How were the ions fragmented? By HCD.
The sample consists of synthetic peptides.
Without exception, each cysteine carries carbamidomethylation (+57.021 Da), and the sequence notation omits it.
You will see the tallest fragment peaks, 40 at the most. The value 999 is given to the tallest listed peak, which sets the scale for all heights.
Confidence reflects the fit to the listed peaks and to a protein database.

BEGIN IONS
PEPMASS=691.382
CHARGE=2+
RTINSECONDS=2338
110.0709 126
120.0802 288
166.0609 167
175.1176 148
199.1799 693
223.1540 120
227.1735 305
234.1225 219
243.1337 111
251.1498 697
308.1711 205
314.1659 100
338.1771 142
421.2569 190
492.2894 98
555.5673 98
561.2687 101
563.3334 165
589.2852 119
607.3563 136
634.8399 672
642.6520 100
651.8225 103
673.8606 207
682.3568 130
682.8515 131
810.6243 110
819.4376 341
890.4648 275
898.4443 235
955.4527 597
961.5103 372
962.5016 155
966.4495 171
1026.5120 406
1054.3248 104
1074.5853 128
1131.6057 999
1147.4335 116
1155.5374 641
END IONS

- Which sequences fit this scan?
  1. IHGLAAPDIGVYR (0.99)

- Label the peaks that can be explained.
  175.12 -> y1, 338.18 -> y2, 607.36 -> y5, 819.44 -> y7, 890.46 -> y8, 961.51 -> y9, 1074.59 -> y10, 1131.61 -> y11, 634.84 -> y12(2+), 251.15 -> b2, 308.17 -> b3, 421.26 -> b4, 492.29 -> b5, 563.33 -> b6, 223.15 -> a2, 110.07 -> Imm-H

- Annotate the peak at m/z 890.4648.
  mz=890.4648; ion=y8; description=the last 8 residues (APDIGVYR), charge 1+

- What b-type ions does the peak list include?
  b2, b3, b4, b5 and b6.

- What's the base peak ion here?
  Ion: y11. m/z: 1131.6057. Corresponds to the last 11 residues (GLAAPDIGVYR), charge 1+.